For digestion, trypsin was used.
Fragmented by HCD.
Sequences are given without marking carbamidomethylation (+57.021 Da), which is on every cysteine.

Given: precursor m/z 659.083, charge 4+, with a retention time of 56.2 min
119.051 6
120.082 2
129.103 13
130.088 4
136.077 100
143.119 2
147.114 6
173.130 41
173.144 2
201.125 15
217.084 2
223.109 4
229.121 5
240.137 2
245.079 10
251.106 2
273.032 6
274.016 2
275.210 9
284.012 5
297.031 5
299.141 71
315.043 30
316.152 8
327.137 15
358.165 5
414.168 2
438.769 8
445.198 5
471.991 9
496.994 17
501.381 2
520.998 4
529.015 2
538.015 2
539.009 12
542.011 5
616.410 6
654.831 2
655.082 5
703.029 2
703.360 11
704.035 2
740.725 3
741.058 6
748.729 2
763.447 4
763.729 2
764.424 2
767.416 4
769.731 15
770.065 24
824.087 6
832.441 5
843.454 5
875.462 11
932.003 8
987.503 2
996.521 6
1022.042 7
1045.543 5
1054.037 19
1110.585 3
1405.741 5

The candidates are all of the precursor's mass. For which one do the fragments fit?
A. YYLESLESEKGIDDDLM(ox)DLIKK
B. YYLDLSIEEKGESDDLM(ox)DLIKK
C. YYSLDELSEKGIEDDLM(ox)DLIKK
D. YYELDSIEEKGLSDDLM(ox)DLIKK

C, sequence YYSLDELSEKGIEDDLM(ox)DLIKK. The b and y ions that match come to 9 for A, 9 for B, 19 for C and 11 for D.

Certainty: very high
Fragment matches: 136.077 immonium Y, 299.141 a2, 173.130 internal-SL-CO, 770.065 y20+++ isotope, 1054.037 y18++, 327.137 b2, 769.731 y20+++, 201.125 internal-SL, 129.103 y1-H2O, 875.462 y15++, 245.079 internal-DE, 275.210 y2, 932.003 y16++, 438.769 y7++, 316.152 internal-SLD, 1022.042 y18-CH4SO++, 996.521 y17++, 147.114 y1, 741.058 y19+++ isotope, 616.410 y5, 824.087 y21+++, 445.198 internal-SLDE, 843.454 y15-CH4SO++, 1405.741 y12, 358.165 internal-LDE, 655.082 precursor-NH3++++ isotope, 229.121 internal-LD, 223.109 internal-YS-CO, 767.416 y13++, 130.088 y1-NH3, 763.447 y6, 1110.585 y19++, 740.725 y19+++, 654.831 precursor-NH3++++, 414.168 b3, 217.084 internal-SE, 703.029 y18+++, 501.381 y4, 251.106 internal-YS